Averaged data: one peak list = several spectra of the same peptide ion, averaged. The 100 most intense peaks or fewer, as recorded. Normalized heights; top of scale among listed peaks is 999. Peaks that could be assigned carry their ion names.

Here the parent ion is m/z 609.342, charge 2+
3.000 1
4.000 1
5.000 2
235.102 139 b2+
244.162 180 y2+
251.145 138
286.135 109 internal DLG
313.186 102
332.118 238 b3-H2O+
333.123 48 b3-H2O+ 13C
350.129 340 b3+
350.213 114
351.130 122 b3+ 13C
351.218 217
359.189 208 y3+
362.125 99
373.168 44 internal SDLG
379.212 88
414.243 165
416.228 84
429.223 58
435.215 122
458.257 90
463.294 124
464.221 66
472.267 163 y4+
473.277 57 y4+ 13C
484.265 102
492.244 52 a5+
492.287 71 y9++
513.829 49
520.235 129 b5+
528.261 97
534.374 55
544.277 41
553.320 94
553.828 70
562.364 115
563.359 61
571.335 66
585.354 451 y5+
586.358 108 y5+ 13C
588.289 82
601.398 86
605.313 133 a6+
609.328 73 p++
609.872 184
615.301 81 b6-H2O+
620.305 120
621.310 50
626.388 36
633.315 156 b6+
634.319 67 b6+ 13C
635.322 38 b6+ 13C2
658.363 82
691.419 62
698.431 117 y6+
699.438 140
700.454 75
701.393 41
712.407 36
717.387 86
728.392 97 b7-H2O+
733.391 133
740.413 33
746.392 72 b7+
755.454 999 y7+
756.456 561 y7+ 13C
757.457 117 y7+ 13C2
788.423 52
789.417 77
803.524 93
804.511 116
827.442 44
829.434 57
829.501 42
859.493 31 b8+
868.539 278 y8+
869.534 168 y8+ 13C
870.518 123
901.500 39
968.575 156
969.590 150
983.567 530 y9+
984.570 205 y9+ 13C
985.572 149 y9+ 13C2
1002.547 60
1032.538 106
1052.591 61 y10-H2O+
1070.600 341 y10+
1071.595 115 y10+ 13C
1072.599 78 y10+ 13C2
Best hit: FSDLGLLIDPK
Estimated confidence: 0.99
Could also be: none in contention
Modified residues: none
Molecular formula: C57H92N12O17
Monoisotopic mass: 1216.6703 Da
Explained intensity: 60%
Bond coverage: 9 of 10
Order taken from the database: P10-K11

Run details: The sample is from Zea mays. Fragmentation technique: CID.